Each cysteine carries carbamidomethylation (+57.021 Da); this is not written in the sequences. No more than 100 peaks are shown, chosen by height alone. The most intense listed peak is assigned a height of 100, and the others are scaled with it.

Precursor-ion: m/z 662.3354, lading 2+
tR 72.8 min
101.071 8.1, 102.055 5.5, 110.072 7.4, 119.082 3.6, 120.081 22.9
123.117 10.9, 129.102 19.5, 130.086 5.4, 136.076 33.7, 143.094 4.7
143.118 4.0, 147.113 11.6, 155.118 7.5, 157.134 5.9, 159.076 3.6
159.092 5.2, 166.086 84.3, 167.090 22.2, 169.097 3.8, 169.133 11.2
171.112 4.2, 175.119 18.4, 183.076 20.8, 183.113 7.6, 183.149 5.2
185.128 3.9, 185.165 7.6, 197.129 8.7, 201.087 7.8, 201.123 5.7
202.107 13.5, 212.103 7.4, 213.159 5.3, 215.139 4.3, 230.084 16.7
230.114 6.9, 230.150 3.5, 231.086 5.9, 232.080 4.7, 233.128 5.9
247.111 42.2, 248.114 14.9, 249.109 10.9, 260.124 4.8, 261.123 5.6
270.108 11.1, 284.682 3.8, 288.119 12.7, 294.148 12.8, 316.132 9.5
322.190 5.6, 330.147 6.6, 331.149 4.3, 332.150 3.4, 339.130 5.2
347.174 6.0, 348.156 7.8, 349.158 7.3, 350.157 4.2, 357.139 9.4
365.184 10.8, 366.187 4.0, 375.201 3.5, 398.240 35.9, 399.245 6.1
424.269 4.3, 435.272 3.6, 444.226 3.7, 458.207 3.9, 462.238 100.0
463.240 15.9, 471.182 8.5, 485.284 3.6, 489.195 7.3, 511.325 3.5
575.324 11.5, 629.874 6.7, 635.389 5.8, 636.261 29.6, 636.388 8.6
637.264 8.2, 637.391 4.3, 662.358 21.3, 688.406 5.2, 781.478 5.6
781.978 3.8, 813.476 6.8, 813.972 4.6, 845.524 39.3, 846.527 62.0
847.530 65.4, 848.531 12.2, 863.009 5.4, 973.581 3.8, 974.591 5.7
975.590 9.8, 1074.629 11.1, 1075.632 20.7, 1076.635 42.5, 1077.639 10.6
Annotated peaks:
y1 +K: 147.113
y2 +M(ox): 294.148
y3 +A: 365.184
y4 +P: 462.238
y5 +I: 575.324
y6 +L: 688.406
b2 +(ac)-SA: 201.087
b3 +S: 288.119
b5 +SN: 489.195
b6 +F: 636.261
y1-H2O: 129.102
y1-NH3: 130.086
y2-CH4SO: 230.150
y3-H2O: 347.174
y3-NH3: 348.156
y4-CH4SO: 398.240
y4-H2O: 444.226
y5-CH4SO: 511.325
b2-H2O: 183.076
b3-H2O: 270.108
b4-H2O: 357.139
b5-H2O: 471.182
a1: 102.055
a3: 260.124
internal PAM(ox): 316.132
internal NFL: 375.201
F immonium: 120.081
y3 iso1: 366.187
y4-CH4SO iso1: 399.245
y4 iso1: 463.240
b6 iso1: 637.264
ID: (ac)-SASSNFLIPAM(ox)K
Posterior probability: 99%
PTMs: acetylation on the N-terminus and oxidation on M11
Elemental formula: C58H94N14O19S
Mass error: +1.7 ppm
Matched intensity: 34%
Cleavages seen: 9 of 11
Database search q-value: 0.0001
Protein match: Large ribosomal subunit protein uL24 C-terminal domain-containing protein (Esi_0357_0010, D7FZ79)
Residues: 2-13
Species: Ectocarpus siliculosus
Neutral mass: 1322.656 Da
Stretches of unproven order: S1-A2, S4-N5
Likely interfering peptide: VM(ox)TQPISLIFR, 2+, precursor 660.87. Ions: y1 175.119, b2 247.111, y3 435.272, y5 635.389, y7 845.524, y8 973.581, y9 1074.629

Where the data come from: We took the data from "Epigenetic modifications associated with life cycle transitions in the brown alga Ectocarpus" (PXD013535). Biological source: Ectocarpus siliculosus. Sample conditions: strain: Ec32; material: histones from isolated nuclei; extract: acid-extracted histones, SDS-PAGE gel band, protease digest. Digestion enzyme: trypsin. The fragmentation method was HCD, and the measurements were made on Q Exactive HF-X.